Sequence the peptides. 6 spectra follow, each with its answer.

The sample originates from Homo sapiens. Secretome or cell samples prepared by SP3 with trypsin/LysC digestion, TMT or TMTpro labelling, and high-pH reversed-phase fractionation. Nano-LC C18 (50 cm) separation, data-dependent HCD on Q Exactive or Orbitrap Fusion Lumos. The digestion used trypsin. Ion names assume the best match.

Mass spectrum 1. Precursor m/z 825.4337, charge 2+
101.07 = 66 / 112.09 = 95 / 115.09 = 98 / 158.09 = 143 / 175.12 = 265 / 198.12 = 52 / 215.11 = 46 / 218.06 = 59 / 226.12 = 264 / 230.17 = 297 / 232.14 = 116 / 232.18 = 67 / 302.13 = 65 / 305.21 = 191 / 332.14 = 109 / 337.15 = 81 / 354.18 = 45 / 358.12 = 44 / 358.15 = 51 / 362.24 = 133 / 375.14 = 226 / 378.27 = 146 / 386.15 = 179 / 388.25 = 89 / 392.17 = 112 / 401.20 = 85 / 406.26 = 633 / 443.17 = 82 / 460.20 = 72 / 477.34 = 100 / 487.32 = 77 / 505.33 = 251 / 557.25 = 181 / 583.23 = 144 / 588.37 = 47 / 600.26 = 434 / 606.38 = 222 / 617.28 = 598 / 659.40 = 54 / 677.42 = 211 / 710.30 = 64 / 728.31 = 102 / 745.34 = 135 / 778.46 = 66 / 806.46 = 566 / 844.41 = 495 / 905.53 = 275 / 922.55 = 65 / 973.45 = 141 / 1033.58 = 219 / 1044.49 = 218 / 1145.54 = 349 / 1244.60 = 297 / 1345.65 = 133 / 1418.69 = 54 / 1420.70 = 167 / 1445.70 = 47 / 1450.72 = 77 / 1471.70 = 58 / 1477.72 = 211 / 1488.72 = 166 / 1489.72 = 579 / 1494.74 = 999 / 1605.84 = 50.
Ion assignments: {"y1": 175.12, "y2": 232.14, "y3": 392.17, "y5": 617.28, "y6": 745.34, "y7": 844.41, "y8": 973.45, "y9": 1044.49, "y10": 1145.54, "y11": 1244.60, "b1": 406.26, "b2": 505.33, "b3": 606.38, "b4": 677.42, "b5": 806.46, "b6": 905.53, "b7": 1033.58, "y1-NH3": 158.09, "y2-NH3": 215.11, "y3-NH3": 375.14, "y5-NH3": 600.26, "y6-NH3": 728.31, "b2-H2O": 487.32, "b3-H2O": 588.37, "b4-H2O": 659.40, "a1": 378.27, "a2": 477.34, "a5": 778.46, "int. QP-CO": 198.12, "int. C(cam)G": 218.06, "int. QP": 226.12, "int. TAE": 302.13, "int. QPQ": 354.18, "int. PQC(cam)": 386.15, "int. VTAE": 401.20, "int. PQC(cam)G": 443.17, "imm(Q)": 101.07, "imm(R-NH3)": 112.09, "intact tag": 305.21}
Best candidate: (tmtpro)-TVTAEVQPQC(cam)GR
Confidence: very strong, 99%
Next best: none found
PTMs: a TMTpro tag on the N-terminus and carbamidomethylation on C10; Order taken from the database: P8-Q9

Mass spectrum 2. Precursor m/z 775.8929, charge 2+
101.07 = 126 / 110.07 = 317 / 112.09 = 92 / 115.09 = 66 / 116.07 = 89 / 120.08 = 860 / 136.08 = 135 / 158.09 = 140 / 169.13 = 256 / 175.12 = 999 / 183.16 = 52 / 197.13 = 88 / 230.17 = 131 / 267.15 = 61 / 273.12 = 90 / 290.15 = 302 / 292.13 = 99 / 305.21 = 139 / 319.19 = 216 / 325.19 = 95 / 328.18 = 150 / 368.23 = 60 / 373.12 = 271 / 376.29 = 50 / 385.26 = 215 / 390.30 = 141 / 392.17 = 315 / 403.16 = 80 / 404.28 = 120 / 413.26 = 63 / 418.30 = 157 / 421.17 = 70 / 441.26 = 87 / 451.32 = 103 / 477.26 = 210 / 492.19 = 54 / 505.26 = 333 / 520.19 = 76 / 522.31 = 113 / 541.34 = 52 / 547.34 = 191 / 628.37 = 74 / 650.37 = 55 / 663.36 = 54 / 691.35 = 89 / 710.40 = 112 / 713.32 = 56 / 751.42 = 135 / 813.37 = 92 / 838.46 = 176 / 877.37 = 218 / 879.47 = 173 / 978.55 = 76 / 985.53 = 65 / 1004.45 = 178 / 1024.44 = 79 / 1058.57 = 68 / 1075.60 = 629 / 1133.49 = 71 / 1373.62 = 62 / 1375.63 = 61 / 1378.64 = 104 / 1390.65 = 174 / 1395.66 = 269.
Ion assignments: {"y1": 175.12, "y2": 290.15, "y5": 713.32, "y7": 1004.45, "y8": 1133.49, "b1": 418.30, "b2": 547.34, "b3": 710.40, "b4": 838.46, "b5": 985.53, "y1-NH3": 158.09, "y2-NH3": 273.12, "a1": 390.30, "int. EYQ-H2O": 403.16, "int. EYQ": 421.17, "imm(Q)": 101.07, "imm(R-NH3)": 112.09, "imm(F)": 120.08, "imm(Y)": 136.08, "intact tag": 305.21}
Best candidate: (tmtpro)-IEYQFFEDR
Confidence: very strong, 99%
Next best: none found
PTMs: a TMTpro tag on the N-terminus; Order taken from the database: F6-E7

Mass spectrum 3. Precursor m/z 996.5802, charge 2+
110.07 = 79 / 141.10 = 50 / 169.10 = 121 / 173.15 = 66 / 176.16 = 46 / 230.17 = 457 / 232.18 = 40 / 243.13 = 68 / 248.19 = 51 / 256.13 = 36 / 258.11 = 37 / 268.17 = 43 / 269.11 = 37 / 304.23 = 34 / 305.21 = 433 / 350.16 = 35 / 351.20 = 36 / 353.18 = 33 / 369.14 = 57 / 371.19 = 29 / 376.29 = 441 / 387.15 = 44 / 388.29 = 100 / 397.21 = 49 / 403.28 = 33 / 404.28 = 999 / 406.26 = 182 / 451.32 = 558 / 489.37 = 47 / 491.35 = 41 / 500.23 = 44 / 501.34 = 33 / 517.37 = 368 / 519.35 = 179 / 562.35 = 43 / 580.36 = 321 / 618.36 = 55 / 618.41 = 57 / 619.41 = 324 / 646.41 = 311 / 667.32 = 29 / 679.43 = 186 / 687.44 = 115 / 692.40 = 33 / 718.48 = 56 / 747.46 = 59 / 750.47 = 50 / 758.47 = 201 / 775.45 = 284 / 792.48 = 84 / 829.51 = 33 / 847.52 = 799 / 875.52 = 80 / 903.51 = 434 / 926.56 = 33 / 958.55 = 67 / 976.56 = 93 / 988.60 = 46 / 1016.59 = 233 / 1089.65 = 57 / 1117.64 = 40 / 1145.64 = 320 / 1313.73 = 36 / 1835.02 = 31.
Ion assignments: {"y1": 451.32, "y2": 580.36, "y3": 679.43, "y4": 750.47, "y5": 847.52, "y6": 976.56, "y7": 1089.65, "b1": 404.28, "b2": 517.37, "b3": 646.41, "b4": 775.45, "b5": 903.51, "b6": 1016.59, "b7": 1145.64, "b9": 1313.73, "y2-H2O": 562.35, "y5-H2O": 829.51, "y6-H2O": 958.55, "a1": 376.29, "a2": 489.37, "a3": 618.41, "a4": 747.46, "a5": 875.52, "a6": 988.60, "a7": 1117.64, "int. PA-CO": 141.10, "int. PA": 169.10, "int. IE": 243.13, "int. EQ": 258.11, "int. PAV": 268.17, "int. EQL-H2O": 353.18, "int. EEQ-H2O": 369.14, "int. EQL": 371.19, "int. EEQ": 387.15, "int. EPAV": 397.21, "int. IEEQ": 500.23, "intact tag": 305.21}
Best candidate: (tmtpro)-VIEEQLEPAVEK(tmtpro)
Confidence: very strong, 99%
Next best: none found
PTMs: a TMTpro tag on the N-terminus and a TMTpro tag on K12; Order taken from the database: none

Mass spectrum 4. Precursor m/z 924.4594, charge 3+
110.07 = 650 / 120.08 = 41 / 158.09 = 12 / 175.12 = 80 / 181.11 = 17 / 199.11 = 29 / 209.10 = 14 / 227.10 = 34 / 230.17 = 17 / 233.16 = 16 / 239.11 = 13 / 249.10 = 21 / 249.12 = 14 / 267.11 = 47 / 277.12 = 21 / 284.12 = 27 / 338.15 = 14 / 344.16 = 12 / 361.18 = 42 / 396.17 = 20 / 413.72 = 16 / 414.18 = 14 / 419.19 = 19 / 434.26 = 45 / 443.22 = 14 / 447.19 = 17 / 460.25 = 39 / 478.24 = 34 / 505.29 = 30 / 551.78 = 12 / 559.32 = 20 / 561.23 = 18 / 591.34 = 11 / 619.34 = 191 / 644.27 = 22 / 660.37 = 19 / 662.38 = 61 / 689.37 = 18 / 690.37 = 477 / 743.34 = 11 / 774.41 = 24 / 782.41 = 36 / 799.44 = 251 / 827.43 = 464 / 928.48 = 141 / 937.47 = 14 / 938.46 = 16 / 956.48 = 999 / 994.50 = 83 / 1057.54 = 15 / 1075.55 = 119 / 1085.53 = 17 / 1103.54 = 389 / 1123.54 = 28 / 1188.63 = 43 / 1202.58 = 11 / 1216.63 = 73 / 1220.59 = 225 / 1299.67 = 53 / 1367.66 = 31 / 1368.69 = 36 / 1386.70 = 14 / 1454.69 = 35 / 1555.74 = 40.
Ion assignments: {"y1": 175.12, "y3": 361.18, "y4": 460.25, "y5": 559.32, "y6": 660.37, "y7": 774.41, "y8": 937.47, "y9": 994.50, "y10": 1123.54, "y11": 1220.59, "y12": 1367.66, "y13": 1454.69, "y14": 1555.74, "b1": 434.26, "b2": 505.29, "b3": 619.34, "b4": 690.37, "b5": 827.43, "b6": 956.48, "b7": 1103.54, "b8": 1216.63, "y1-NH3": 158.09, "y3-NH3": 344.16, "y4-NH3": 443.22, "y11-H2O": 1202.58, "b6-H2O": 938.46, "b7-H2O": 1085.53, "b9-H2O": 1299.67, "b10-H2O": 1386.70, "a3": 591.34, "a4": 662.38, "a5": 799.44, "a6": 928.48, "a7": 1075.55, "a8": 1188.63, "int. AH-CO": 181.11, "int. PE-CO": 199.11, "int. AH": 209.10, "int. PE": 227.10, "int. HE-CO": 239.11, "int. HE-H2O": 249.10, "int. EF-CO": 249.12, "int. HE": 267.11, "int. EF": 277.12, "int. PEG": 284.12, "int. AHE": 338.15, "int. HEF-H2O": 396.17, "int. HEF": 414.18, "int. PEGY": 447.19, "int. PEGYN": 561.23, "imm(H)": 110.07, "imm(F)": 120.08}
Best candidate: (tmtpro)-EANAHEFITSFPEGYNTVVGER
Confidence: very strong, 99%
Next best: none found
PTMs: a TMTpro tag on the N-terminus; Order taken from the database: G20-E21

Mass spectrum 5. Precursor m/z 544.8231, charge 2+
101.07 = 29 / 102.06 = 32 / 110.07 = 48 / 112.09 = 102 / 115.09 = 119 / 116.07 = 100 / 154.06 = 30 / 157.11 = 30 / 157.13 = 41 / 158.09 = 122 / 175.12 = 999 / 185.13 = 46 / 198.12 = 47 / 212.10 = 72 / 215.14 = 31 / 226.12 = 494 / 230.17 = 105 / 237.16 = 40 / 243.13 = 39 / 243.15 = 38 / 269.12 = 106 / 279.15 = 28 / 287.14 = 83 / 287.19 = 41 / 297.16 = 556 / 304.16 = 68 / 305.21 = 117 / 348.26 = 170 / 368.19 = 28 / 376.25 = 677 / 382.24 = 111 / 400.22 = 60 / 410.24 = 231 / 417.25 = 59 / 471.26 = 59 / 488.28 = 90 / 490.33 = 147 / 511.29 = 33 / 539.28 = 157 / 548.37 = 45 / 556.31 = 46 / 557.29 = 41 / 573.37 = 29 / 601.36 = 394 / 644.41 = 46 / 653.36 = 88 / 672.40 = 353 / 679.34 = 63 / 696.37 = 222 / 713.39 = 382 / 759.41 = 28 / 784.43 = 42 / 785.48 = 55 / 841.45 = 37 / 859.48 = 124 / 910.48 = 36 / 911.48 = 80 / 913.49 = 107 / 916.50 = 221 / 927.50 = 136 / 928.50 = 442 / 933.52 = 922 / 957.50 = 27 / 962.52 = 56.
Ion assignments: {"y1": 175.12, "y2": 304.16, "y3": 417.25, "y4": 488.28, "y6": 713.39, "b1": 376.25, "b3": 601.36, "b4": 672.40, "b5": 785.48, "y1-H2O": 157.11, "y1-NH3": 158.09, "y2-NH3": 287.14, "y3-NH3": 400.22, "y4-NH3": 471.26, "y6-NH3": 696.37, "a1": 348.26, "a3": 573.37, "a4": 644.41, "int. AL-CO": 157.13, "int. AL": 185.13, "int. PQ-CO": 198.12, "int. LE-CO": 215.14, "int. PQ": 226.12, "int. LE": 243.13, "int. PQA": 297.16, "int. PQAL": 410.24, "int. PQALE": 539.28, "imm(Q)": 101.07, "imm(E)": 102.06, "imm(R-NH3)": 112.09, "intact tag": 305.21}
Best candidate: (tmtpro)-APQALER
Confidence: very strong, 98%
Next best: none found
PTMs: a TMTpro tag on the N-terminus; Order taken from the database: P2-Q3

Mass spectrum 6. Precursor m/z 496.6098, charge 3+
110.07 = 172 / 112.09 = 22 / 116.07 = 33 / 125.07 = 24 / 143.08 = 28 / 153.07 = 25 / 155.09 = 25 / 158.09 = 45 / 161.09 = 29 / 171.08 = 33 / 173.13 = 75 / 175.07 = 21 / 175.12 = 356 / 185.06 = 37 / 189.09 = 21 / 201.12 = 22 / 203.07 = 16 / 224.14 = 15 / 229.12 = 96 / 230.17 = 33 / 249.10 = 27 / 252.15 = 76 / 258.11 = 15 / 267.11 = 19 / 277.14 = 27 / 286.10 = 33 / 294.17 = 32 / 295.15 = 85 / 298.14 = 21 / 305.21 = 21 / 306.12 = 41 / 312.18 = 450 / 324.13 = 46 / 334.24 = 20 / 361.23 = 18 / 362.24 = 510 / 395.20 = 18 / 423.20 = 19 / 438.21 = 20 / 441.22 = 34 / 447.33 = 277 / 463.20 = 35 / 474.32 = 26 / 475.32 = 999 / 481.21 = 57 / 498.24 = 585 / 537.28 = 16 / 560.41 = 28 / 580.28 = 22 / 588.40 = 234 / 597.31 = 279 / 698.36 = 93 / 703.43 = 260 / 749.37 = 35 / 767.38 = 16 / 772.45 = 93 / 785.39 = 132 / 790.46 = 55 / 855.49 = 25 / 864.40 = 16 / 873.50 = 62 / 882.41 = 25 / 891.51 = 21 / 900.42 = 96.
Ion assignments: {"y1": 175.12, "y2": 312.18, "y3": 441.22, "y4": 498.24, "y5": 597.31, "y6": 698.36, "y7": 785.39, "y8": 900.42, "b1": 362.24, "b2": 475.32, "b3": 588.40, "b4": 703.43, "b5": 790.46, "b6": 891.51, "y1-NH3": 158.09, "y2-H2O": 294.17, "y2-NH3": 295.15, "y4-NH3": 481.21, "y5-NH3": 580.28, "y7-H2O": 767.38, "y8-H2O": 882.41, "b5-H2O": 772.45, "b6-H2O": 873.50, "a1": 334.24, "a2": 447.33, "a3": 560.41, "int. ST-CO": 161.09, "int. ST-H2O": 171.08, "int. TV-CO": 173.13, "int. DS-CO": 175.07, "int. DS-H2O": 185.06, "int. ST": 189.09, "int. TV": 201.12, "int. DS": 203.07, "int. ID": 229.12, "int. EH-H2O": 249.10, "int. EH": 267.11, "int. GEH-H2O": 306.12, "int. GEH": 324.13, "int. VGEH": 423.20, "imm(H)": 110.07, "imm(R-NH3)": 112.09, "intact tag": 305.21}
Best candidate: (tmtpro)-GIIDSTVGEHR
Confidence: very strong, 99%
Next best: none found
PTMs: a TMTpro tag on the N-terminus; Order taken from the database: none